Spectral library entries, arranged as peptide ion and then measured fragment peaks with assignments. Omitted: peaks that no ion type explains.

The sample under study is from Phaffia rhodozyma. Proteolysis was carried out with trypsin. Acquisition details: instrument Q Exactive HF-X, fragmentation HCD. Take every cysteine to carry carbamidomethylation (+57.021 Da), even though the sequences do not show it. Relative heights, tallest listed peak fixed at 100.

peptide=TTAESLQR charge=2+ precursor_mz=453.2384
productMz:175.108; int:40; id:a(2),
productMz:175.119; int:26; id:y(1),
productMz:185.092; int:24; id:b(2)-H2O,
productMz:203.103; int:24; id:b(2),
productMz:256.129; int:11; id:b(3)-H2O,
productMz:303.177; int:6; id:y(2),
productMz:416.262; int:5; id:y(3),
productMz:503.293; int:41; id:y(4),
productMz:614.326; int:6; id:y(5)-H2O,
productMz:632.336; int:38; id:y(5),
productMz:703.373; int:100; id:y(6),
productMz:804.420; int:9; id:y(7)
Confidence in the match: high, 99%

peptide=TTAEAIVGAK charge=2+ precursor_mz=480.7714
productMz:129.102; int:38; id:y(1)-H2O,
productMz:130.086; int:67; id:y(1)-NH3,
productMz:145.097; int:9; id:internal TA-CO,
productMz:147.113; int:20; id:y(1),
productMz:155.081; int:7; id:internal TA-H2O,
productMz:157.097; int:32; id:internal VG,
productMz:173.092; int:18; id:internal TA,
productMz:175.108; int:71; id:a(2),
productMz:185.092; int:41; id:b(2)-H2O,
productMz:185.165; int:20; id:internal IV-CO,
productMz:201.087; int:10; id:internal AE,
productMz:201.124; int:10; id:y(2)-NH3,
productMz:203.103; int:48; id:b(2),
productMz:213.160; int:9; id:internal IV,
productMz:256.129; int:20; id:b(3)-H2O,
productMz:258.144; int:6; id:y(3)-NH3,
productMz:272.124; int:11; id:internal AEA,
productMz:275.171; int:37; id:y(3),
productMz:357.214; int:5; id:y(4)-NH3,
productMz:374.239; int:29; id:y(4),
productMz:385.208; int:8; id:internal AEAI,
productMz:487.323; int:18; id:y(5),
productMz:558.360; int:30; id:y(6),
productMz:687.403; int:44; id:y(7),
productMz:758.440; int:100; id:y(8),
productMz:859.489; int:10; id:y(9)
Confidence in the match: high, 99%

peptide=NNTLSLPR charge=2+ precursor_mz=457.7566
productMz:158.092; int:3; id:y(1)-NH3,
productMz:175.119; int:23; id:y(1),
productMz:212.067; int:10; id:b(2)-NH3,
productMz:216.098; int:2; id:internal NT,
productMz:229.093; int:15; id:b(2),
productMz:254.161; int:2; id:y(2)-H2O,
productMz:255.145; int:12; id:y(2)-NH3,
productMz:272.171; int:100; id:y(2),
productMz:312.130; int:6; id:b(3)-H2O,
productMz:313.114; int:3; id:b(3)-NH3,
productMz:330.141; int:4; id:b(3),
productMz:334.708; int:4; id:y(6)-H2O^2,
productMz:385.255; int:6; id:y(3),
productMz:391.729; int:2; id:y(7)-H2O^2,
productMz:472.288; int:39; id:y(4),
productMz:585.372; int:24; id:y(5),
productMz:668.408; int:3; id:y(6)-H2O,
productMz:800.468; int:3; id:y(7)
Confidence in the match: high, 99%